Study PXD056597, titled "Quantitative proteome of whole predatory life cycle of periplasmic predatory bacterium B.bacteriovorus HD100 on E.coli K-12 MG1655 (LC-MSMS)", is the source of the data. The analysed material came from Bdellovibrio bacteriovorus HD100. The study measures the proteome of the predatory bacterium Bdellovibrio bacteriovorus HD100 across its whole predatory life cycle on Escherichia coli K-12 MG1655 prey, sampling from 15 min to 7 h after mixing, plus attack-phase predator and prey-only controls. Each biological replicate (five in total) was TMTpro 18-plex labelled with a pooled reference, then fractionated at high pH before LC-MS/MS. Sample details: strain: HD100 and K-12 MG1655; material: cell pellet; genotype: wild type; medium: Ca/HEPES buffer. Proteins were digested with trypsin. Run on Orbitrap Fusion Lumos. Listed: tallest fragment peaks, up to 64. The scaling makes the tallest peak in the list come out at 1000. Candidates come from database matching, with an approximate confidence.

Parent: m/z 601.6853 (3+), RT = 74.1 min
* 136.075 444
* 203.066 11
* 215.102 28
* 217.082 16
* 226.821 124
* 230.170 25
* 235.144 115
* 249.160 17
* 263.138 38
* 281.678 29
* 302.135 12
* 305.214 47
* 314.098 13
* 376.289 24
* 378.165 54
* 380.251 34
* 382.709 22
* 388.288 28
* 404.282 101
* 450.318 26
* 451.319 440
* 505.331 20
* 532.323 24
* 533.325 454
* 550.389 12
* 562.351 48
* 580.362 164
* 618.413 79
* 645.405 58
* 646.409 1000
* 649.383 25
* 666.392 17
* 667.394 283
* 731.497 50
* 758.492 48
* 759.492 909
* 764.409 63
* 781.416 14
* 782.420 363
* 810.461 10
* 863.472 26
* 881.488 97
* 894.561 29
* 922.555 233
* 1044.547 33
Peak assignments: 136.075 immonium Y | 203.066 int. DS | 215.102 int. VD | 217.082 int. SE | 235.144 int. YV-CO | 263.138 int. YV | 281.678 y2-H2O 2+ | 302.135 int. VDS | 305.214 intact tag | 376.289 a1 | 378.165 int. YVD | 382.709 y4-H2O 2+ | 404.282 b1 | 451.319 y1 | 505.331 a2 | 533.325 b2 | 562.351 y2-H2O | 580.362 y2 | 618.413 a3 | 646.409 b3 | 649.383 y3-H2O | 667.394 y3 | 731.497 a4 | 759.492 b4 | 764.409 y4-H2O | 782.420 y4 | 863.472 y5-H2O | 881.488 y5 | 894.561 a5 | 922.555 b5 | 1044.547 y6
Peptide call: (tmtpro)-VEIIYVDSEK(tmtpro)
ID confidence: high
Also possible: none in contention
Bond coverage: 9 of 9
Protein: CTP synthase (pyrG, Q6MPP0)
Location: 323-332
Species: Bdellovibrio bacteriovorus
Residues whose order the peaks leave open: none